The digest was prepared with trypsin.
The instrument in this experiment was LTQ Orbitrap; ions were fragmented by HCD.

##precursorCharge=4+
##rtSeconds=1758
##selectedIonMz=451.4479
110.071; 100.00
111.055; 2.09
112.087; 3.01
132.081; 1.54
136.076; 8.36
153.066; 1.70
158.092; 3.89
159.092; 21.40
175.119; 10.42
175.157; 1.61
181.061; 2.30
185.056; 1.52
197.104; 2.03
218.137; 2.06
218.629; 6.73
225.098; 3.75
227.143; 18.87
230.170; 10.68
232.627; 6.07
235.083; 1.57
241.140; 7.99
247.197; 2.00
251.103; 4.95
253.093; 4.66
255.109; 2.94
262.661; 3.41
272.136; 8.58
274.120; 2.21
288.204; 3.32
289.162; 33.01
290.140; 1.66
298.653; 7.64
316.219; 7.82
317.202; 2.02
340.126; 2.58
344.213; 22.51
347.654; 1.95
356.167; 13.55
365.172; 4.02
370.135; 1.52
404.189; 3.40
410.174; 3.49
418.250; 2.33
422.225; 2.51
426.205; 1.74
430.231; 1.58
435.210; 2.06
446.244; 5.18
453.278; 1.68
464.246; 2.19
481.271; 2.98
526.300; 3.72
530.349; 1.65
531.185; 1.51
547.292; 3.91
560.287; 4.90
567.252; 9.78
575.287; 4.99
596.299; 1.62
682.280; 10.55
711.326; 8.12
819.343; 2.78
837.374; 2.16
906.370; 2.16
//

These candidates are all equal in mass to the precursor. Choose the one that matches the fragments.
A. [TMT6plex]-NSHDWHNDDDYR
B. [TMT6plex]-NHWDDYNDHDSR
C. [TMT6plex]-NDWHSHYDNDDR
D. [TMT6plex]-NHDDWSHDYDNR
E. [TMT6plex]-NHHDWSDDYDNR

Select D ([TMT6plex]-NHDDWSHDYDNR). b and y ions with a match: 3 for A, 5 for B, 3 for C, 15 for D and 8 for E.

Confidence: high, 99%
Interpreted peaks: 110.071: immonium H; 289.162: y2; 344.213: b1; 159.092: immonium W; 356.167: b4^2; 230.170: intact tag; 682.280: y5; 175.119: y1; 567.252: y4; 272.136: y2-NH3; 136.076: immonium Y; 711.326: b4; 241.140: b2^2; 316.219: a1; 298.653: b3^2; 232.627: b2-NH3^2; 253.093: int(HD); 158.092: y1-NH3; 225.098: int(SH); 410.174: y6^2; 404.189: y3; 112.087: immonium R-NH3; 481.271: b2; 819.343: y6; 340.126: int(SHD); 274.120: int(WS); 464.246: b2-NH3; 906.370: y7; 197.104: int(SH-CO); 347.654: b4-NH3^2; 453.278: a2; 290.140: b3-NH3^2; 596.299: b3; 531.185: int(HDYD)